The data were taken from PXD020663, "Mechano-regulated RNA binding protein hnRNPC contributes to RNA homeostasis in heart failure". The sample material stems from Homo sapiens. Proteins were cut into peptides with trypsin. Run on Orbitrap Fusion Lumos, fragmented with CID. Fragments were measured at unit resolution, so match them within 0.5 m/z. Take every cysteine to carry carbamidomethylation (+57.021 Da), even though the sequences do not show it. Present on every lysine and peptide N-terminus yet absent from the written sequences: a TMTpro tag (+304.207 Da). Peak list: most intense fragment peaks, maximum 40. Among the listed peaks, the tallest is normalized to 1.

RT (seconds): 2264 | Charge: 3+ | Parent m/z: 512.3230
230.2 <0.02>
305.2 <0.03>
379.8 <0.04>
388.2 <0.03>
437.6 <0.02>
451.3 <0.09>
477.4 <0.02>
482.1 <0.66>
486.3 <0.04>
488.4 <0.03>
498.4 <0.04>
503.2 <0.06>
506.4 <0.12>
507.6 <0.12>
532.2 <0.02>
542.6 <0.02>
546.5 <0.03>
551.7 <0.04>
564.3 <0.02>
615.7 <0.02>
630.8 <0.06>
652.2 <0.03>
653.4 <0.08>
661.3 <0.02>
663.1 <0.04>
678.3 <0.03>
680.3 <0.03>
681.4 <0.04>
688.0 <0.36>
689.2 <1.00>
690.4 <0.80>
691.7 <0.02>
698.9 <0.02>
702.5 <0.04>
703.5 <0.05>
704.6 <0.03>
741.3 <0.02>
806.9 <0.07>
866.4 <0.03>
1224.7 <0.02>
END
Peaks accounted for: [(379.8, "b4++"), (451.3, "y1"), (486.3, "b6++"), (506.4, "precursor-H2O+++"), (546.5, "y2-H2O"), (564.3, "y2"), (678.3, "y3")]
Candidate peptides:
  ARPEVNLK (90%)
Mods: only the fixed ones
Molecular formula: C56[13C]14H121N15[15N]4O18
Calculated monoisotopic mass: 1533.9488 Da
Share of listed intensity explained: 9%
Bond coverage: 4 of 7
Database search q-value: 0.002
Species: Homo sapiens
Measured neutral mass: 1533.947 Da
Order taken from the database: A1-E4